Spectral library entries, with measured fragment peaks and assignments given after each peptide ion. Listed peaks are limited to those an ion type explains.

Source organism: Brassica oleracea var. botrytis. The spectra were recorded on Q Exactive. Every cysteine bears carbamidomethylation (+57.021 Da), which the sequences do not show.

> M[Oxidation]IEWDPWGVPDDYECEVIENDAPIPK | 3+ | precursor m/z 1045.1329
```text
2003.90 | 12 y17
1513.73 | 11 y13
1384.68 | 19 y12
1224.65 | 17 y11
1130.50 | 86 b9
1112.49 | 7 b9-18
1095.60 | 24 y10
1066.49 | 14 b9-64
1031.43 | 15 b8
1002.45 | 18 y17^2+
996.53 | 59 y9
883.45 | 47 y8
780.25 | 15 PDDYEC internal
754.41 | 22 y7
691.27 | 26 b5
620.22 | 27 PDDYE internal
525.34 | 19 y5
491.18 | 10 PDDY internal
454.30 | 32 y4
440.23 | 8 PWGV internal
390.17 | 22 b3
341.16 | 8 PWG internal
328.11 | 26 PDD internal
261.13 | 20 b2
244.17 | 100 y2
233.13 | 16 a2
226.15 | 14 y2-18
```
Certainty: 99%

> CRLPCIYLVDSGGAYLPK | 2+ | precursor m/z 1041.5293
```text
1838.89 | 36 b16
1810.89 | 25 a16
1725.80 | 13 b15
1697.81 | 7 a15
1562.74 | 12 b14
1491.70 | 4 b13
1290.63 | 20 b10
1175.60 | 14 b9
1076.53 | 11 b8
963.46 | 8 b7
800.39 | 9 b6
792.43 | 10 y8
781.87 | 8 b14^2+
746.36 | 13 b13^2+
689.33 | 6 b11^2+
588.31 | 8 b9^2+
357.25 | 12 y3
244.16 | 100 y2
226.15 | 16 y2-18
186.09 | 5 GGA internal
147.11 | 12 y1
```
Certainty: 99%

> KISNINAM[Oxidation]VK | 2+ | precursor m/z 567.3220
```text
1005.54 | 19 y9
987.51 | 5 b9
892.45 | 44 y8
888.45 | 8 b8
578.29 | 7 y5
558.81 | 4 prec-17^2+
464.25 | 7 y4
246.18 | 11 y2
242.19 | 3 b2
224.18 | 5 b2-18
214.19 | 4 a2
147.11 | 22 y1
130.09 | 13 y1-17
129.10 | 100 y1-18
104.05 | 10 immonium M
101.11 | 7 a1
86.10 | 8 immonium L/I
84.08 | 87 immonium K-17
```
Certainty: 99%